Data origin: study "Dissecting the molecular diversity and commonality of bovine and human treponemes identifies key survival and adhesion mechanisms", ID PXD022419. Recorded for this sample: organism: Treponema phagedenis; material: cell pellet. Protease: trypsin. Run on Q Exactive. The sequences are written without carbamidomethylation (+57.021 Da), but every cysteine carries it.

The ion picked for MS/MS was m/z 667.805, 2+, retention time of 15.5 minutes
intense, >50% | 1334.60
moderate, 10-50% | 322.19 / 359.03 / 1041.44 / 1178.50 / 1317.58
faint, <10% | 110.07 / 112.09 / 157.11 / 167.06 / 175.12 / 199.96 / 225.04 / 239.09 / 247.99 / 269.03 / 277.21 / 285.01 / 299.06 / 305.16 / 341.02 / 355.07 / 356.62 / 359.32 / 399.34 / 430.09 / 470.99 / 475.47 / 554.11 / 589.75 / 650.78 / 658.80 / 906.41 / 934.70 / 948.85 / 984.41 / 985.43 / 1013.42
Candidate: RHGATSCNEFR
P(correct): 99%
Theoretical neutral mass: 1333.5946 Da
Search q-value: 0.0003
Ions assigned:
1334.60,parent+
322.19,y2+
1041.44,y9+
1178.50,y10+
1013.42,b9+
985.43,a9+
157.11,y1-H2O+
658.80,parent-H2O++
175.12,y1+
589.75,y10++
110.07,Imm-H
112.09,Imm-R-NH3
305.16,y2-NH3+
984.41,y8+